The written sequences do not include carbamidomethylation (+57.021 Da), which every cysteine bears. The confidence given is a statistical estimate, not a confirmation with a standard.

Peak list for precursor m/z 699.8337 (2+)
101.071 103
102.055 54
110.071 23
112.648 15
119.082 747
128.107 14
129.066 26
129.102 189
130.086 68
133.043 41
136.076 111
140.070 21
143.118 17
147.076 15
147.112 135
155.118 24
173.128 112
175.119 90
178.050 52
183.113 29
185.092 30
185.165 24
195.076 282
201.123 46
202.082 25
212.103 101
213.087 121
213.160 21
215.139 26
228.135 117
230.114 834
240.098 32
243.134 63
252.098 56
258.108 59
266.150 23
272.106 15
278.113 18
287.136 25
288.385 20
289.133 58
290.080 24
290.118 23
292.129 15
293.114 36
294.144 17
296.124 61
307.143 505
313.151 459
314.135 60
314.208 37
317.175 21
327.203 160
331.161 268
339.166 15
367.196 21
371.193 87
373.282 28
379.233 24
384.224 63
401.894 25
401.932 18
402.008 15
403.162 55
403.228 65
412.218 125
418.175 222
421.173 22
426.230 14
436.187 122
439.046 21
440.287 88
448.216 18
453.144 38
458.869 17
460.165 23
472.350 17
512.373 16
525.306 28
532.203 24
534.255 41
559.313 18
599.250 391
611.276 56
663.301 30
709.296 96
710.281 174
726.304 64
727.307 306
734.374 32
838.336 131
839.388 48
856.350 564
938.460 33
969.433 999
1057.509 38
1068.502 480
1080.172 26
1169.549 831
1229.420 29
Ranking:
#1 TQTVLEQYECK, 0.99
Elemental formula: C59H95N15O22S; Explained intensity: 75%; From protein: Putative merlin/moesin/ezrin/radixin (G4VND1); Stretches of unproven order: T1-Q2
Peak assignments:
- y_7, 969.433
- b_2, 230.114
- y_9, 1169.549
- y_6, 856.350
- y_2, 307.143
- y_8, 1068.502
- b_3-H2O, 313.151
- y_4, 599.250
- y_5, 727.307
- b_3, 331.161
- y_3-H2O, 418.175
- y_1-H2O, 129.102
- y_5-NH3, 710.281
- y_1, 147.112
- y_6-H2O, 838.336
- b_4-H2O, 412.218
- y_3, 436.187
- b_2-NH3, 213.087
- int. TV-CO, 173.128
- imm(Y), 136.076
- imm(Q), 101.071
- b_2-H2O, 212.103
- y_5-H2O, 709.296
- int. LEQ, 371.193
- y_1-NH3, 130.086
- int. LE, 243.134
- b_3-NH3, 314.135
- int. EQ, 258.108
- y_2-H2O, 289.133
- int. EQY-H2O, 403.162
- imm(E), 102.055
- int. TV, 201.123
- int. LEQY, 534.255
- imm(C(cam)), 133.043
- int. YEC, 453.144
- int. TVL, 314.208
- int. YE, 293.114
- int. EQ-H2O, 240.098
- int. TV-H2O, 183.113
- b_5-H2O, 525.306
- int. LE-CO, 215.139
- int. EC, 290.080
- int. VL-CO, 185.165
- y_2-NH3, 290.118
- int. EQY, 421.173
- int. VL, 213.160
- int. QY, 292.129
Apparently also in the isolation window: NSEEVIDYTGDR, 2+, precursor 699.31. Ions: y_1 175.119, b_2 202.082, y_4 448.216, b_4 460.165, y_5 611.276, y_6 726.304, y_7 839.388, y_8 938.460

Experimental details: Derived from Schistosoma mansoni. Experimental condition: material: esophageal fragment; time: adult, 45 days after mouse infection. The digesting enzyme was trypsin.